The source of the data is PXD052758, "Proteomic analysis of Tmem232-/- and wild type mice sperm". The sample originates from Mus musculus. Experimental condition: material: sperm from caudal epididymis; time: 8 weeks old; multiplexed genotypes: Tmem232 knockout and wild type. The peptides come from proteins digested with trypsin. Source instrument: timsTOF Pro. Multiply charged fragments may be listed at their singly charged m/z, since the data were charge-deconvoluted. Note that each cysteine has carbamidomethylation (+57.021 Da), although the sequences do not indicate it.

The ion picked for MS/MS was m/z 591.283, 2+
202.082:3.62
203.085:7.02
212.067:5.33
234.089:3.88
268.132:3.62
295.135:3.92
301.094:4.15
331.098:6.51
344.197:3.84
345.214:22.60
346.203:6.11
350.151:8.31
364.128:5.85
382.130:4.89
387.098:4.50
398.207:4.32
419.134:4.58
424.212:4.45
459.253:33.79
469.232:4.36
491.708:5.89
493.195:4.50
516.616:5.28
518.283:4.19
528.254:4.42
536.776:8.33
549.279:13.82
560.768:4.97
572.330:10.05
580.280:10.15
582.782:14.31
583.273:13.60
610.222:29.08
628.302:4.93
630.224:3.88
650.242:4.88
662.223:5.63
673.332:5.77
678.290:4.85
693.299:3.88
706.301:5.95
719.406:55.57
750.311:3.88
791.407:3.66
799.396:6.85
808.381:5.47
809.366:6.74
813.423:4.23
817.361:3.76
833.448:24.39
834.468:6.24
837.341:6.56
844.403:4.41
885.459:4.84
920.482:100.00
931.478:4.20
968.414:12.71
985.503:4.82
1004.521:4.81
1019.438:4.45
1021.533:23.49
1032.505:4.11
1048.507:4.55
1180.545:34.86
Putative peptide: CTSNFLNPTK - firm
Modifications: only the fixed ones
Chemical formula: C50H80N14O17S
Calculated monoisotopic mass: 1180.5547 Da
Matched intensity: 51%
Bonds covered: 7 of 9
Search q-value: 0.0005
Source protein: Sortilin (Sort1, Q6PHU5)
Location: 738-747
Protein's organism: Mus musculus
Marked peaks:
m/z 345.214: y3
m/z 459.253: y4
m/z 572.330: y5
m/z 719.406: y6
m/z 833.448: y7
m/z 920.482: y8
m/z 1021.533: y9
m/z 610.222: b5
m/z 837.341: b7
m/z 1004.521: y9-NH3
m/z 234.089: a2
m/z 582.782: precursor-NH3++
m/z 202.082: internal SN